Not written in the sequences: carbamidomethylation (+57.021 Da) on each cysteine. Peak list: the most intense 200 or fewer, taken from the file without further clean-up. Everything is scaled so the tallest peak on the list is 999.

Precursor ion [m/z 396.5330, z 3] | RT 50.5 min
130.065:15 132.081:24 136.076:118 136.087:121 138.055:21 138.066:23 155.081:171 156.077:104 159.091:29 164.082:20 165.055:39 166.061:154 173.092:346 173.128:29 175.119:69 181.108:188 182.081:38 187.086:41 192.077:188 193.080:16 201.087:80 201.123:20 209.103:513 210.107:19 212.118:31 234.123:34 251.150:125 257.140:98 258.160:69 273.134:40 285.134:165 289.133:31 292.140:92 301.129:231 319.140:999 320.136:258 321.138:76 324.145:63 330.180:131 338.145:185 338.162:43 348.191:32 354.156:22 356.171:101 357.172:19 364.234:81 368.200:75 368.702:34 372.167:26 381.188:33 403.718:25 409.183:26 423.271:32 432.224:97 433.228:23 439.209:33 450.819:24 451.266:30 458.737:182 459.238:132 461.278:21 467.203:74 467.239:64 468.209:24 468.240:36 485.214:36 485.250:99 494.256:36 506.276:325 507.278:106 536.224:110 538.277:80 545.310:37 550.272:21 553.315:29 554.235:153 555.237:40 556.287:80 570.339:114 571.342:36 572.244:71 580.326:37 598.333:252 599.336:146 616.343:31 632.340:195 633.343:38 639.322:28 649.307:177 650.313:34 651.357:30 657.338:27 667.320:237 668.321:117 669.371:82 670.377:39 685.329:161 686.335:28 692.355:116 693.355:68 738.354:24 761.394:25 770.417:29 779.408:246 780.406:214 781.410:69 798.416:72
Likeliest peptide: AEAHFSLIHY
P(correct): 99%
Mods: none; Calculated monoisotopic mass: 1186.5771 Da; Mass error: +0.1 ppm; Intensity explained: 42%; Cleavages seen: 8 of 9; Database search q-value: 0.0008; Protein match: Myosin-2 (Myh2, G3UW82); Location: 576-585; Precursor neutral mass: 1186.577 Da
Annotated peaks:
imm. Y 136.08
a2 173.09
y1 182.08
b2 201.09
y2-H2O 301.13
y2 319.14
internal EAH-H2O 320.14
internal EAH-H2O isotope 321.14
internal FSL-H2O 330.18
internal EAH 338.15
internal FSL 348.19
internal HFS-H2O 354.16
internal AHF 356.17
internal AHF isotope 357.17
internal LIH 364.23
internal HFS 372.17
a4 381.19
b4 409.18
y3 432.22
y3 isotope 433.23
internal SLIH 451.27
y7++ 458.74
y7++ isotope 459.24
internal FSLI 461.28
internal EAHF 485.21
y8-H2O++ 485.25
y8++ 494.26
y4 545.31
y5 632.34
y5 isotope 633.34
b7-H2O 738.35
y6-H2O 761.39
y6 779.41
y6 isotope 780.41
y6 2nd isotope 781.41

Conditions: The sample was prepared from Mus musculus. The study examines homozygous knock-in mice carrying the myofibrillar myopathy-associated filamin C p.W2711X truncation to uncover mechanisms of sarcomeric lesion formation. Type I and type II fibers were laser-microdissected from soleus muscle of homozygous and wild-type mice and compared by label-free spectral-counting proteomics. Sample details: material: soleus muscle fiber sarcoplasm, laser-microdissected; extract: tryptic digest. Digested with trypsin. Analysis was carried out on Q Exactive.